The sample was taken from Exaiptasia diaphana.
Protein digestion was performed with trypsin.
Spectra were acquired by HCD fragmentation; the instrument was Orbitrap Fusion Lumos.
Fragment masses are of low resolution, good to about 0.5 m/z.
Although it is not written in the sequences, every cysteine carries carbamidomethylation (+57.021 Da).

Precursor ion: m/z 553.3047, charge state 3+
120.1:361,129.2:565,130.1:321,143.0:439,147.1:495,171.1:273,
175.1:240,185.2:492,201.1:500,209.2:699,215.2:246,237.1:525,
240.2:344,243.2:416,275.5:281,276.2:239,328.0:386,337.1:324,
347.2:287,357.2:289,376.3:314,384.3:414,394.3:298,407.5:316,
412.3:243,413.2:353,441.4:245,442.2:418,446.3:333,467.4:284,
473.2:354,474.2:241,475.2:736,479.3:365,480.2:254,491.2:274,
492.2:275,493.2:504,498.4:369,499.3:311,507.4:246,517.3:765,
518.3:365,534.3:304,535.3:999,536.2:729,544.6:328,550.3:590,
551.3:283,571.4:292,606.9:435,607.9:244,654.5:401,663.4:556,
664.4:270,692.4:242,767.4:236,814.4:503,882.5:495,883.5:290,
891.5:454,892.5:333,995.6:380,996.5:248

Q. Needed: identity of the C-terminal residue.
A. Lysine, i.e. K.

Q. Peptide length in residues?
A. Length: 15 residues.

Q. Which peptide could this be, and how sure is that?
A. HVNQALIDLHAVAEK
Confidence in the match: 99%

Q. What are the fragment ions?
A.
129.2	y1-H2O
147.1	y1
209.2	a2
237.1	b2
240.2	b4^2
276.2	y2
347.2	y3
384.3	y7^2
394.3	y11^3
446.3	y4
479.3	b4
498.4	y9^2
517.3	y5
550.3	b5
551.3	b5 iso1
571.4	b10^2
606.9	b11^2
654.5	y6 or y12^2
663.4	b6
664.4	b6 iso1
692.4	b13^2
767.4	y7
882.5	y8
883.5	y8 iso1
891.5	b8
892.5	b8 iso1
995.6	y9
996.5	y9 iso1